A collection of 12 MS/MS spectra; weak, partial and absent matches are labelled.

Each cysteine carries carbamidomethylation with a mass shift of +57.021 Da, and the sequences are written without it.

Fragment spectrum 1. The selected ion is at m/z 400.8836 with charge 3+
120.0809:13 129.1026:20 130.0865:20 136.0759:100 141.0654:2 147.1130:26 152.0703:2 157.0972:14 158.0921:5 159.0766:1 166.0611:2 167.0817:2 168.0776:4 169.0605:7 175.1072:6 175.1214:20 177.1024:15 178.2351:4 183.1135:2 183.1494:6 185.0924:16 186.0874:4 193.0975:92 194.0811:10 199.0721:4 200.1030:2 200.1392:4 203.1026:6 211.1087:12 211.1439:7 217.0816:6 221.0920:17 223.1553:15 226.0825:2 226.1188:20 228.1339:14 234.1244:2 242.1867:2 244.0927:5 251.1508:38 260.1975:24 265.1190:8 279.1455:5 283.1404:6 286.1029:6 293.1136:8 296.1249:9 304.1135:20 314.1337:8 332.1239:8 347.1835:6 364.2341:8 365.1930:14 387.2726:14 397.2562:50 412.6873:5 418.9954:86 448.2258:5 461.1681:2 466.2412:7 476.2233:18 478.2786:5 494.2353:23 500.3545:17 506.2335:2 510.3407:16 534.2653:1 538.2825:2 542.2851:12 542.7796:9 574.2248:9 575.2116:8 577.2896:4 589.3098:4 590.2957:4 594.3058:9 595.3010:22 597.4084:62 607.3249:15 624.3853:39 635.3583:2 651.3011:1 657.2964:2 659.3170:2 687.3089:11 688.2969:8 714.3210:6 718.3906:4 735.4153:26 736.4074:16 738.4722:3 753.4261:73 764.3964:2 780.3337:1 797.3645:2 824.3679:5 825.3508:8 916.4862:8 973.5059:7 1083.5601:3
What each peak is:
136.08,Imm-Y
753.43,y6
397.26,y3
624.39,y5
147.11,y1
735.42,y6-H2O
260.20,y2
494.24,int ENIH
130.09,y1-NH3
129.10,y1-H2O
510.34,y4
736.41,y6-NH3
228.13,b2
365.19,int NIH
542.29,y9-H2O²⁺
211.11,b2-NH3
542.78,y9-NH3²⁺
916.49,y7
364.23,int IHL
973.51,y8
448.23,b4
478.28,int NIHL
200.14,a2
1083.56,y9-H2O
242.19,y2-H2O
Interpretation: VQGYENIHLK (confidence 99%)

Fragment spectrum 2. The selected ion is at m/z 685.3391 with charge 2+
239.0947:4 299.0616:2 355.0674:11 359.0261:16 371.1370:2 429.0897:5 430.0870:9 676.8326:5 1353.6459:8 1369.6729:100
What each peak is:
1369.67,precursor
676.83,precursor-NH3²⁺
Interpretation: RSEYISTEQTR (confidence 60%)

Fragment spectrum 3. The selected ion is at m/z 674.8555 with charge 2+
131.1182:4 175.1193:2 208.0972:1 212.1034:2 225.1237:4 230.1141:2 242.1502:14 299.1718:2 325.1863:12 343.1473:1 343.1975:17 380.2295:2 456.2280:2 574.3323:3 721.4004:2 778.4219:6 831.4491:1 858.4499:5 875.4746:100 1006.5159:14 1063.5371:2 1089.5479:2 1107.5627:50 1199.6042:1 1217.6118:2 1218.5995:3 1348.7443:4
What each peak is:
875.47,y8
1107.56,y10
343.20,b3
1006.52,y9
242.15,b2
325.19,b3-H2O
778.42,y7
858.45,y8-NH3
225.12,b2-NH3
574.33,y5
1218.60,y11-NH3
1217.61,y11-H2O
721.40,y6
175.12,y1
212.10,int QT-H2O
230.11,int QT
1089.55,y10-H2O
456.23,b4-H2O
Interpretation: IQTMPGFANTLR (confidence 99%)

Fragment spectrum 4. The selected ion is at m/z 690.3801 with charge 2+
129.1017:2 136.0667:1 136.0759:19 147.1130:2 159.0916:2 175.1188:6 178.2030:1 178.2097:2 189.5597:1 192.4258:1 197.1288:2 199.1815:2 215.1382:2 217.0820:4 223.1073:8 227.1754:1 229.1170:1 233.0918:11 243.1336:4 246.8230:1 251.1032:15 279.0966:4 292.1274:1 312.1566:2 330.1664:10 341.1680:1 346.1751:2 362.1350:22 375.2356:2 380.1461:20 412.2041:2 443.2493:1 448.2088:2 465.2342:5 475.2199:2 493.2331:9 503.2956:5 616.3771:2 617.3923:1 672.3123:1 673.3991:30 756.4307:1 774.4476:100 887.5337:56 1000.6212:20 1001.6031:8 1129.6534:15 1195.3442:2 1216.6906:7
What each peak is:
774.45,y7
887.53,y8
673.40,y6
362.14,b3-H2O
1000.62,y9
380.15,b3
136.08,Imm-Y
251.10,b2
1129.65,y10
233.09,b2-H2O
330.17,int SEL
493.23,b4
223.11,a2
1216.69,y11
175.12,y1
465.23,a4
503.30,y4
243.13,int EL
217.08,int SE
197.13,int IT-H2O
616.38,y5
215.14,int IT
475.22,b4-H2O
375.24,y3
199.18,int LI-CO
312.16,int SEL-H2O
756.43,y7-H2O
443.25,int SELI
227.18,int LI
Interpretation: YSELITGLQTVR (confidence 99%)

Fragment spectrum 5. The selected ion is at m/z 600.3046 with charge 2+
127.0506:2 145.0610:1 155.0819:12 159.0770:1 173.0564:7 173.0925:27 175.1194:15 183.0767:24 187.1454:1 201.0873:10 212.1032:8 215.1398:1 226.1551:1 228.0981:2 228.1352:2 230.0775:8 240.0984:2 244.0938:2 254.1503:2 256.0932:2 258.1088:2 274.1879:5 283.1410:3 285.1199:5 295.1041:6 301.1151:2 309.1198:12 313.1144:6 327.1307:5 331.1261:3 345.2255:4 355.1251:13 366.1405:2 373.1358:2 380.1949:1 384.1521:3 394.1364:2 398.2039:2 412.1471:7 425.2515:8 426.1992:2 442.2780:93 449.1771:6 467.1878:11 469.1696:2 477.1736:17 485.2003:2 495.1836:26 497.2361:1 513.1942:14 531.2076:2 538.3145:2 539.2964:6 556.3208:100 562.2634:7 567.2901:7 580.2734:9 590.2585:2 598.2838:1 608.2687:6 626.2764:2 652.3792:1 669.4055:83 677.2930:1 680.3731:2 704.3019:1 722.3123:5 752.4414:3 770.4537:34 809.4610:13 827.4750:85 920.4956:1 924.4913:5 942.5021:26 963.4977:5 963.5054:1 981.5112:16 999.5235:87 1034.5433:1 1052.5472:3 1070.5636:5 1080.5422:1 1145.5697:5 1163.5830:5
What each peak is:
556.32,y5
442.28,y4
999.52,y10
827.48,y8
669.41,y6
770.45,y7
173.09,a2
942.50,y9
183.08,b2-H2O
981.51,y10-H2O
175.12,y1
513.19,b6-H2O
809.46,y8-H2O
355.13,b4-H2O
201.09,b2
425.25,y4-NH3
230.08,int GDG
212.10,int NP
412.15,b5-H2O
173.06,int GD
539.30,y5-NH3
924.49,y9-H2O
274.19,y2
1070.56,y11
345.23,y3
1052.55,y11-H2O
331.13,int GDGT
283.14,int NPA
752.44,y7-H2O
626.28,b7-H2O
244.09,int AGD
301.12,int AGDG
258.11,b3
228.14,int IN
373.14,b4
240.10,b3-H2O
531.21,b6
159.08,int GT
652.38,y6-NH3
187.15,int TI-CO
145.06,int GD-CO
215.14,int TI
Interpretation: EAGDGTINPAVR (confidence 99%)

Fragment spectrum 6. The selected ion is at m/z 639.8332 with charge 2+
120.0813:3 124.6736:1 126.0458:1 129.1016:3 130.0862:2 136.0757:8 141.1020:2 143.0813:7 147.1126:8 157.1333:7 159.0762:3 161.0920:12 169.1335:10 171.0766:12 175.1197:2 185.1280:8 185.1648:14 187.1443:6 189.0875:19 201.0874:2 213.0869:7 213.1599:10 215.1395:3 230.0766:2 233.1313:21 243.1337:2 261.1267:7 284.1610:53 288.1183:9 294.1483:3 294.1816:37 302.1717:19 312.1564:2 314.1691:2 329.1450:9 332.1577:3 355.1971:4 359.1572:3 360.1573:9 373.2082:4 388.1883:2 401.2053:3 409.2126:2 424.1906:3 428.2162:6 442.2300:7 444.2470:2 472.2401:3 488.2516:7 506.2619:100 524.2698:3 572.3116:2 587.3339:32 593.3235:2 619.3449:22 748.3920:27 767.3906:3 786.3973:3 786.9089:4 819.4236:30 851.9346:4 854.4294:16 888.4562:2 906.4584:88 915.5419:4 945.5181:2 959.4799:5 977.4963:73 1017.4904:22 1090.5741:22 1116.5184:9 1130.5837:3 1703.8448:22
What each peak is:
506.26,y4
906.46,y8
977.50,y9
284.16,b3-H2O
294.18,y2
819.42,y7
748.39,y6
619.34,y5
1090.57,y10
189.09,b2
302.17,b3
161.09,a2
171.08,b2-H2O
360.16,int PDF
288.12,int SAE
147.11,y1
185.13,int LA
488.25,y4-H2O
213.09,int PD
442.23,b5-H2O
157.13,int LA-CO
187.14,int TL-CO
959.48,y9-H2O
373.21,b4
355.20,b4-H2O
359.16,int ASAE
129.10,y1-H2O
401.21,int SAEL
159.08,int AS
215.14,int TL
120.08,Imm-F
409.21,y3
888.46,y8-H2O
243.13,int EL
314.17,int AEL
130.09,y1-NH3
201.09,int AE
Interpretation: STLASAELPDFK (confidence 99%)

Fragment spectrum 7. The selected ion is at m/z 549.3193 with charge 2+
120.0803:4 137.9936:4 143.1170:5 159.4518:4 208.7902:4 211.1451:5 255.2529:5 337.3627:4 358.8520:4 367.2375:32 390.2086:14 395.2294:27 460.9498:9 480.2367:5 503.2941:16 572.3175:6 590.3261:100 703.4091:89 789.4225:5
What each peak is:
590.33,y5
703.41,y6
395.23,b4
503.29,y4
390.21,y3
572.32,y5-H2O
Interpretation: (pyro)-QIGLLSLSQR (confidence 90%)

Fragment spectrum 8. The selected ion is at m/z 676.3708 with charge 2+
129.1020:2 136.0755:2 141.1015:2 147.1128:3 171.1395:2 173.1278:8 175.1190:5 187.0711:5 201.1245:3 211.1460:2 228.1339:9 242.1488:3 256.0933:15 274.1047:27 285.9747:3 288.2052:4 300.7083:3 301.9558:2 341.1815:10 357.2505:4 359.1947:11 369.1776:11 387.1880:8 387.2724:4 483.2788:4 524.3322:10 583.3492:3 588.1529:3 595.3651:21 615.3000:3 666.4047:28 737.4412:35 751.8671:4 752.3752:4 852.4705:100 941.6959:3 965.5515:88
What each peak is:
852.47,y8
965.55,y9
737.44,y7
666.40,y6
274.10,b3
595.37,y5
256.09,b3-H2O
359.19,a4
369.18,b4-H2O
524.33,y4
173.13,int SL-CO
387.19,b4
175.12,y1
187.07,b2
387.27,y3
288.21,y2
483.28,y9²⁺
201.12,int SL
615.30,b6
Interpretation: ADSLLDAAAHVLR (confidence 99%)

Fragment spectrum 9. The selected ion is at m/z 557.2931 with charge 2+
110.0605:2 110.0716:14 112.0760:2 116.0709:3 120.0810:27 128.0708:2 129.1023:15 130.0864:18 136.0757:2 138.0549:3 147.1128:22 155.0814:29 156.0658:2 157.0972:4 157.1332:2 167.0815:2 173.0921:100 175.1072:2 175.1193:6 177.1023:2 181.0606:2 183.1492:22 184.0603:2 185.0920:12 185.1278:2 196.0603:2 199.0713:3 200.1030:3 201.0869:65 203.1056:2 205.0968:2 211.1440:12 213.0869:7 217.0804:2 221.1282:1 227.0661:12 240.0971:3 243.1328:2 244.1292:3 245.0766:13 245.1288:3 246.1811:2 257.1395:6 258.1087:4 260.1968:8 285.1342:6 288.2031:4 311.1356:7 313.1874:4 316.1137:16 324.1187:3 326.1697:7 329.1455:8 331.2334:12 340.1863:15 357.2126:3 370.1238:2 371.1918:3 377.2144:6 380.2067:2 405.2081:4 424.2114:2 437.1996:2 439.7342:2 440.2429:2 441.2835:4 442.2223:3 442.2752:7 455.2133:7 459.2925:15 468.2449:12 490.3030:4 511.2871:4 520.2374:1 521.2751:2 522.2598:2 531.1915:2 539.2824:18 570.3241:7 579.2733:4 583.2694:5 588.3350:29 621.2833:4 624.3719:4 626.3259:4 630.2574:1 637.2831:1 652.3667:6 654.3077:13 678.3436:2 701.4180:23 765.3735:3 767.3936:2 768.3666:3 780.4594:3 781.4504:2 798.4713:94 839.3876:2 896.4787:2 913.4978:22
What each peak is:
173.09,a2
798.47,y7
201.09,b2
588.34,y5
701.42,y6
147.11,y1
183.15,int PL-CO
913.50,y8
130.09,y1-NH3
539.28,int PLEQA
316.11,b3
129.10,y1-H2O
340.19,int PLE
459.29,y4
245.08,int ED
211.14,int PL
227.07,int ED-H2O
185.09,int DP-CO
468.24,int PLEQ
331.23,y3
260.20,y2
329.15,int EQA
570.32,y5-H2O
311.14,int EQA-H2O
455.21,int EDPL
213.09,int DP
326.17,int DPL
652.37,int PLEQAL
441.28,y4-H2O
313.19,int QAL
258.11,int EQ
240.10,int EQ-H2O
780.46,y7-H2O
200.10,int QA
371.19,int LEQ
243.13,int LE
781.45,y7-NH3
185.13,int AL
157.13,int AL-CO
217.08,int ED-CO
896.48,y8-NH3
637.28,b6-H2O
Interpretation: AEDPLEQALK (confidence 99%)

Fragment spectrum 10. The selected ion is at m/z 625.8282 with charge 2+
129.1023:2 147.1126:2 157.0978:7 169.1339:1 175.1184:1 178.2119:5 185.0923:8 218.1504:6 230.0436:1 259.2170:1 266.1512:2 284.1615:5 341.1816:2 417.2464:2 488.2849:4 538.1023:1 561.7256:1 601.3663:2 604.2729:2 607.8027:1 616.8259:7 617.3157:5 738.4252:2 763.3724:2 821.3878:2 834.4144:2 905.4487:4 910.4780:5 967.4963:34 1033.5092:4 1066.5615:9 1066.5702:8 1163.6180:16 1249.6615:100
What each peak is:
967.50,y10
1163.62,y12
1066.56,y11
185.09,b2
157.10,a2
616.83,precursor-H2O²⁺
218.15,y2
910.48,y9
617.32,precursor-NH3²⁺
284.16,b3
488.28,y5
1033.51,b11
905.45,b10
266.15,b3-H2O
417.25,y4
147.11,y1
738.43,y7
834.41,b9
601.37,y6
763.37,b8
341.18,b4
129.10,y1-H2O
Interpretation: SPVGGDHLAAQAK (confidence 99%)

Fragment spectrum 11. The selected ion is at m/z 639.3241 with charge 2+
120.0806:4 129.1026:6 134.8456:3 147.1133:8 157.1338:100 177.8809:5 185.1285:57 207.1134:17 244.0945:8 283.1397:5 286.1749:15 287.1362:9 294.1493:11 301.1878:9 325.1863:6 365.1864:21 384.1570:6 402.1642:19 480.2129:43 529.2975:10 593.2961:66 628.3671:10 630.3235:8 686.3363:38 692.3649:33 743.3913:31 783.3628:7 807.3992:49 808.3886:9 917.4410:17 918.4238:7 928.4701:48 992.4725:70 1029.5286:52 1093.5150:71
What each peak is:
157.13,a2
1093.52,y10
992.47,y9
593.30,y5
185.13,b2
1029.53,y10-CH4SO
807.40,y7
928.47,y9-CH4SO
480.21,y4
692.36,y6
743.39,y7-CH4SO
365.19,y3
402.16,int TGQD
917.44,y8-H2O
286.17,b3
294.15,y2
529.30,y5-CH4SO
628.37,y6-CH4SO
301.19,y3-CH4SO
287.14,int TGQ
244.09,int QD
147.11,y1
630.32,precursor-H2O²⁺
918.42,y8-NH3
325.19,b4-H2O
129.10,y1-H2O
Interpretation: ALTGQDVLDAM(ox)K (confidence 99%)

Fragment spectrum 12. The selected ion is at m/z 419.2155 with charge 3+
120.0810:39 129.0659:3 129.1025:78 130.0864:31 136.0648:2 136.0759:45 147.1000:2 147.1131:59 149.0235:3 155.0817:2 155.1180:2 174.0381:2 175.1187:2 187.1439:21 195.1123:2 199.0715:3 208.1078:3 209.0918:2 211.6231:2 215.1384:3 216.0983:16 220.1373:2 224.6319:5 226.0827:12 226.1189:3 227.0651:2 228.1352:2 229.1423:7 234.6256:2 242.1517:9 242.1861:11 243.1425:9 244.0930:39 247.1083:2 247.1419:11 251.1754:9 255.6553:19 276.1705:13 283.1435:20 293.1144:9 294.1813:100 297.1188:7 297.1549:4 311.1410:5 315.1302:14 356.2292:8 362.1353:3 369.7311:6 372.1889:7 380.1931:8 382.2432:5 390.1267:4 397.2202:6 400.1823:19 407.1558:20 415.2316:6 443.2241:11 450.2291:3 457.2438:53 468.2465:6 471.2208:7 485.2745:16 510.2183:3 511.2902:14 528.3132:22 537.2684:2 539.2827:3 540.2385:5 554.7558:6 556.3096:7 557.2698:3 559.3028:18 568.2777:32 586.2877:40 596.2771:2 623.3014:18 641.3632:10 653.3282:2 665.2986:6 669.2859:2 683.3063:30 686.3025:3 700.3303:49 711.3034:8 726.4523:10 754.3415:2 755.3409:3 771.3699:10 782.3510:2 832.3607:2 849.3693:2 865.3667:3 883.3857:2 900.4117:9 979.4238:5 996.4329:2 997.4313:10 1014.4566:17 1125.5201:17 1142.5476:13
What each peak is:
294.18,y2
129.10,y1-H2O
147.11,y1
457.24,y3
700.33,y5
136.08,Imm-Y
586.29,y4
244.09,int NE
120.08,Imm-F
568.28,y4-H2O
130.09,y1-NH3
683.31,y5-NH3
528.31,a5
407.16,int NEY
283.14,int YF-CO
1125.52,y9-NH3
1014.46,y8
485.27,b4
216.10,int NE-CO
315.13,int NEA
276.17,y2-H2O
1142.55,y9
226.08,int NE-H2O
443.22,int KNEA
242.19,b2
997.43,y8-NH3
771.37,y6
293.11,int EY
900.41,y7
243.14,b4²⁺
356.23,b3
556.31,b5
372.19,int KNE
297.12,int NEA-H2O
468.25,b4-NH3
311.14,int YF
539.28,b5-NH3
653.33,b6-NH3
754.34,y6-NH3
883.39,y7-NH3
234.63,b4-NH3²⁺
Interpretation: LKNEANEYFK (confidence 99%)

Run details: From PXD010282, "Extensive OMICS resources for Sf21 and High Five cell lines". Species in the dataset: Spodoptera frugiperda and Trichoplusia ni. Digestion: trypsin. Fragments with a clear isotope pattern were recalculated as singly charged ions.